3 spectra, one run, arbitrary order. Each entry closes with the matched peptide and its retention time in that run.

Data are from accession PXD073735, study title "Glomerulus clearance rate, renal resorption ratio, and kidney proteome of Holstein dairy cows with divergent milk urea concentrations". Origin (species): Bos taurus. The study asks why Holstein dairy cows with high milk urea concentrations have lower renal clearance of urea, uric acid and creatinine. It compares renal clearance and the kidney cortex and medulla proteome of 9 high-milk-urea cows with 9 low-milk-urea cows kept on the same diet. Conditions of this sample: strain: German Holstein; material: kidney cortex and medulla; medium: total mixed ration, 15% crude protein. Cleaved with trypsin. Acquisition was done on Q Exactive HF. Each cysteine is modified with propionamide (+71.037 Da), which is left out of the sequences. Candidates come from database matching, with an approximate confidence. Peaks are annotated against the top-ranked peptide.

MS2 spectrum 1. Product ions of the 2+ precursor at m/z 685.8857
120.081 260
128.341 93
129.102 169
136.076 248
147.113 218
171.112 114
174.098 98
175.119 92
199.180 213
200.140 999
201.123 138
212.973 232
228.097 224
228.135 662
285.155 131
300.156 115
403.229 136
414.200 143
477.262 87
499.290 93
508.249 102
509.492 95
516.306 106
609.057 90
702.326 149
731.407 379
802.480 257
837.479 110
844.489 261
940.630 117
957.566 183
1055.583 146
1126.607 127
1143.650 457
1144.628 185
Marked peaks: 147.113 = y1 +K; 403.229 = y4 +NAA; 516.306 = y5 +L; 731.407 = y7 +NT; 844.489 = y8 +I; 957.566 = y9 +L; 1143.650 = y11 +GE; 228.135 = b2 +NL; 285.155 = b3 +G; 414.200 = b4 +E; 129.102 = y1-H2O; 201.123 = y2-NH3; 499.290 = y5-NH3; 1126.607 = y11-NH3; 200.140 = a2; 171.112 = LG internal; 300.156 = LGE internal
Putative peptide: NLGELINTLNAAK
Probability: 99%
Runners-up: none
RT (min): 68.7

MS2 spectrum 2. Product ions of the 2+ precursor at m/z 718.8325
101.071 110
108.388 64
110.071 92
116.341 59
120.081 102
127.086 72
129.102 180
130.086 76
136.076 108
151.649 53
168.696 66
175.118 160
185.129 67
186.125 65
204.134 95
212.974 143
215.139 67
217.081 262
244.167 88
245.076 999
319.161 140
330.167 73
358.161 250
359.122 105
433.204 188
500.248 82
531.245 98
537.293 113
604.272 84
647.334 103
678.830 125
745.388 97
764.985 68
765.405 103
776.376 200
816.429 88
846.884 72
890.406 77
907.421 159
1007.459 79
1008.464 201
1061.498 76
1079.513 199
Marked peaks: 204.134 = y2 +GK; 319.161 = y3 +N(+0.98); 433.204 = y4 +N; 647.334 = y6 +TI; 776.376 = y7 +E; 907.421 = y8 +M; 1008.464 = y9 +T; 1079.513 = y10 +A; 245.076 = b2 +DE; 358.161 = b3 +I; 129.102 = y1-H2O; 130.086 = y1-NH3; 186.125 = y2-H2O; 1061.498 = y10-H2O; 531.245 = y10-H2O 2+; 217.081 = a2; 330.167 = a3; 185.129 = IA internal; 215.139 = TI internal
Putative peptide: DEIATMETINN(+0.98)GK
Probability: 99%
Runners-up: none
RT (min): 46.3

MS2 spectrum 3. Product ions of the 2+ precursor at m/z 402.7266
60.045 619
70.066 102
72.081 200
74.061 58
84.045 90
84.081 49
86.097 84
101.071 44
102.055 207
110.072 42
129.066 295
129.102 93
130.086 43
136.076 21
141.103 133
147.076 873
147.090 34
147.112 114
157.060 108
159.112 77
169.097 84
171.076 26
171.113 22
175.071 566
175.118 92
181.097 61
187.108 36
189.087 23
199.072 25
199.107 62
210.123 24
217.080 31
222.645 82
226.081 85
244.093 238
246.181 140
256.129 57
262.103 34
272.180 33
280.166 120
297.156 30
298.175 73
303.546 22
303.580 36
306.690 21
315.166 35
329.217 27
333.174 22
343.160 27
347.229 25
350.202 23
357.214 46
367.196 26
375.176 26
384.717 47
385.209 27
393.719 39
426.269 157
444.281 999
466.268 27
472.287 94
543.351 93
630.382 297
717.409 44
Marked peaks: 147.112 = y1 +K; 246.181 = y2 +V; 347.229 = y3 +T; 444.281 = y4 +P; 222.645 = y4 2+; 543.351 = y5 +V; 272.180 = y5 2+; 630.382 = y6 +S; 717.409 = y7 +S; 175.071 = b2 +SS; 262.103 = b3 +S; 129.102 = y1-H2O; 130.086 = y1-NH3; 329.217 = y3-H2O; 426.269 = y4-H2O; 306.690 = y6-H2O 2+; 350.202 = y7-H2O 2+; 157.060 = b2-H2O; 244.093 = b3-H2O; 343.160 = b4-H2O; 60.045 = a1; 147.076 = a2; 393.719 = precursor-H2O 2+; 159.112 = SV-CO internal; 169.097 = SV-H2O internal; 171.113 = PT-CO internal; 181.097 = PT-H2O internal; 187.108 = SV internal; 199.107 = PT internal; 280.166 = VPT-H2O internal; 298.175 = VPT internal; 385.209 = SVPT internal; 70.066 = imm. P; 72.081 = imm. V; 74.061 = imm. T; 84.081 = imm. K-NH3
Putative peptide: SSSVPTVK
Probability: 99%
Runners-up: none
RT (min): 16.1